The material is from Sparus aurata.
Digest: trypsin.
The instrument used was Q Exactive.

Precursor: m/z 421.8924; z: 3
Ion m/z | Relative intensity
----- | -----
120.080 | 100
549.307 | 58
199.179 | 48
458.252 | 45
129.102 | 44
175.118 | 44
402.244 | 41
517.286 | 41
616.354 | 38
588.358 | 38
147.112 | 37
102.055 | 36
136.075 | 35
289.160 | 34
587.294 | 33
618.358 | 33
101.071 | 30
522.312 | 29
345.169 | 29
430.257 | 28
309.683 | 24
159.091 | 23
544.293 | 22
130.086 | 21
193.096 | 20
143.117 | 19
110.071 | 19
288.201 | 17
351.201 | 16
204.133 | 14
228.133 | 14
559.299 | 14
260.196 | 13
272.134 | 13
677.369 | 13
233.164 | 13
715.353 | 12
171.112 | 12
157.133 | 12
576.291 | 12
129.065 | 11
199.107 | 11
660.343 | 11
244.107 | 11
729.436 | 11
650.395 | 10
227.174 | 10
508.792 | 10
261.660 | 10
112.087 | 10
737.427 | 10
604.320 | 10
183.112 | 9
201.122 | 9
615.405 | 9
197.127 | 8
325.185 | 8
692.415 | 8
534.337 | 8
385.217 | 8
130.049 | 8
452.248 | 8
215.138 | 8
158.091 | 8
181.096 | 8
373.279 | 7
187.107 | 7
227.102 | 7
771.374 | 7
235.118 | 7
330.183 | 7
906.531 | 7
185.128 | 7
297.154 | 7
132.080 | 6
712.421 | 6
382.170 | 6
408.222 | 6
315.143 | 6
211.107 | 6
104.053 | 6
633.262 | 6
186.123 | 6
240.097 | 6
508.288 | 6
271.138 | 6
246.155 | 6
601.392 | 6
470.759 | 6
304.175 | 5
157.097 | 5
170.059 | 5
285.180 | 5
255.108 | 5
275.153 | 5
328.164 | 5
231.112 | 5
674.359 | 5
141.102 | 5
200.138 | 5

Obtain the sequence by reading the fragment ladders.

The precursor at m/z 421.8924, charge 3+, has a neutral mass of 1262.655 Da.

With water plus a proton (19.018) as the starting point, the y ladder from the C-terminus reads:
y1 175.118: +156.100 = R
y2 289.160: +114.042 = N
y3 402.244: +113.084 = L/I
y4 549.307: +147.063 = F
y5 677.369: +128.062 = Q
What remains between the final y ion and the whole peptide (MH+)? 586.29 = residues not identified by this step

b ions in order from the N-terminus, measured from a proton (1.007):
b(n) 345.169: +344.162 = residues not identified by this step
b(n) 458.252: +113.083 = L/I
b(n) 587.294: +129.042 = E
b(n) 715.353: +128.059 = Q

Reading, N- to C-terminus: <344.162>LEQFLNR (unresolved stretches are given as masses). Any L could be I.

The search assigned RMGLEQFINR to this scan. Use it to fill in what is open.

344.162 = RMG (calculated 344.163)
Total: 1262.655 Da calculated, 1262.655 Da from the precursor.

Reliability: 99%
Peak identities:
mz,ion
120.080,imm. F
549.307,y4
458.252,b4
175.118,y1
402.244,y3
102.055,imm. E
289.160,y2
587.294,b5
101.071,imm. Q
345.169,b3
430.257,a4
559.299,a5
272.134,y2-NH3
677.369,y5
715.353,b6
660.343,y5-NH3
112.087,imm. R-NH3
385.217,y3-NH3
158.091,y1-NH3
104.053,imm. M